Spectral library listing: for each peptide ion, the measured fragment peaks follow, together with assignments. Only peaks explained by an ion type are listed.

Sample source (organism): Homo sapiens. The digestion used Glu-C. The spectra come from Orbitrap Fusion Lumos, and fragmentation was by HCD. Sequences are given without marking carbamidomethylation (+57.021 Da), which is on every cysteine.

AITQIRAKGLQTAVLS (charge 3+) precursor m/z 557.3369
101.071 <232> Imm-Q
106.050 <461> y1+
157.134 <999> a2+
185.129 <572> b2+
201.123 <308> y2-H2O+
219.134 <425> y2+
286.176 <138> b3+
590.861 <125> b11++
632.384 <156> b12-H2O++
641.391 <275> b12++
667.900 <269> b13-H2O++
676.906 <367> b13++
683.426 <131> b6+
717.435 <270> b14-H2O++
726.441 <453> b14++
882.553 <166> b8+
Estimated confidence: near certain

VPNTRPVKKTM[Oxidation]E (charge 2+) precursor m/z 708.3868
231.098 <22> y2-CH4SO+
295.096 <69> y2+
332.146 <32> y3-CH4SO+
396.145 <114> y3+
460.241 <43> y4-CH4SO+
510.820 <81> b9++
524.240 <88> y4+
561.345 <87> b10++
568.321 <59> b5+
625.857 <22> b11-H2O++
626.855 <125> y11-CH4SO++
634.862 <66> b11++
650.346 <54> y11-NH3++
652.336 <26> y5+
658.855 <229> y11++
676.390 <999> precursor-CH4SO++
699.383 <183> precursor-H2O++
764.442 <39> b7+
892.539 <131> b8+
1020.633 <201> b9+
1103.675 <21> b10-H2O+
1121.681 <34> b10+
1155.649 <25> y10-CH4SO+
1219.649 <33> y10+
Estimated confidence: near certain

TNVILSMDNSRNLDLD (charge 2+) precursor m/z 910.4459
173.129 <50> internal LS-CO
185.165 <40> internal VI-CO
201.123 <123> internal LS
213.160 <44> internal VI
214.118 <37> internal NV
216.098 <950> b2+
229.119 <61> y2-H2O+
247.129 <41> y2+
287.172 <42> a3+
315.167 <999> b3+
400.256 <114> a4+
428.251 <266> b4+
513.340 <41> a5+
523.324 <38> b5-H2O+
541.335 <62> b5+
832.416 <52> y7+
946.459 <167> y8+
1061.485 <247> y9+
1192.527 <197> y10+
1261.549 <50> y11-H2O+
1262.536 <83> y11-NH3+
1279.558 <811> y11+
1374.634 <70> y12-H2O+
1375.617 <67> y12-NH3+
1392.642 <657> y12+
1458.735 <36> b13+
1505.724 <265> y13+
1573.761 <42> b14+
1604.798 <45> y14+
Estimated confidence: very likely

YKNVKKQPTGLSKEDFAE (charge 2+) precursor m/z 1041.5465
292.166 <461> b2+
342.215 <153> internal KNV
406.209 <436> b3+
477.283 <208> a4+
488.251 <164> b4-NH3+
505.278 <593> b4+
633.373 <340> b5+
736.935 <230> b13++
738.332 <220> y6+
761.468 <459> b6+
801.455 <310> b14++
801.957 <388> b14++ M+1
825.363 <356> y7+
850.463 <162> b15-NH3++
858.969 <514> b15++
871.517 <469> b7-H2O+
889.527 <788> b7+
895.968 <181> y16++
896.471 <358> y16++ M+1
923.996 <221> b16-NH3++
932.503 <406> b16++
959.514 <282> b17-NH3++
968.022 <481> b17++
995.470 <173> y9+
1032.542 <212> precursor-H2O++
1033.043 <871> precursor-NH3++
1193.569 <999> y11+
1257.731 <264> b11+
1304.609 <407> y12-NH3+
1321.626 <125> y12+
1449.722 <358> y13+
1450.725 <515> y13+ M+1
1577.815 <255> y14+
1578.821 <374> y14+ M+1
Estimated confidence: near certain